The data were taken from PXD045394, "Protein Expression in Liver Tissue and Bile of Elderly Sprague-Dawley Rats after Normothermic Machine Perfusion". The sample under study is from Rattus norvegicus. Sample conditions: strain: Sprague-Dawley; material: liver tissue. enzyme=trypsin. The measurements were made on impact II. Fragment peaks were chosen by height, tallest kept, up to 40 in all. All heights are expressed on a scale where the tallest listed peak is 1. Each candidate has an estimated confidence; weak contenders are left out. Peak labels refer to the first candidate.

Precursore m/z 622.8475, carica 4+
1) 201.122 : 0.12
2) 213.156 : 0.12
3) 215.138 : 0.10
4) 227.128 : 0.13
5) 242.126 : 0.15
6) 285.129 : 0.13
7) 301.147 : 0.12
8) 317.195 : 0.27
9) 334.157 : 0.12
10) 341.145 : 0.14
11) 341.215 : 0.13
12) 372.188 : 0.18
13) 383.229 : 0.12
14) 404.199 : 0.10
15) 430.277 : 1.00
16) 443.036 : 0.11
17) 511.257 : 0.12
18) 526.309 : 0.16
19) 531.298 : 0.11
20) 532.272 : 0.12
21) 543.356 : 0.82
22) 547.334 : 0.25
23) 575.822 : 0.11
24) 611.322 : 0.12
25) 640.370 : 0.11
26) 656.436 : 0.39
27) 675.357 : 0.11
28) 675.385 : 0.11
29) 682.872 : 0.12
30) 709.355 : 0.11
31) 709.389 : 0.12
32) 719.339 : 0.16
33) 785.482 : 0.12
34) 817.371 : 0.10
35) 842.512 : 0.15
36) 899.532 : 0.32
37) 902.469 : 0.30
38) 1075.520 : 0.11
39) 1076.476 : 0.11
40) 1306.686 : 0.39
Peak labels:
215.138	b2
317.195	y3
341.215	internal LGLG
372.188	internal TQAA
430.277	y4
526.309	y11-H2O^2
543.356	y5
640.370	y13-NH3^2
656.436	y6
785.482	y7
842.512	y8
899.532	y9
1306.686	b12
Sequence: LTQAAVETHLQNLGLGGELILAAR
Confidence in the match: very likely
PTMs: none
Intensity explained: 54%
Bonds covered: 9 of 23
Protein's organism: Rattus norvegicus
Precursor neutral mass: 2487.361 Da
Residues the ladder does not order: L1-T2, Q3-N12, L13-L15, A22-R24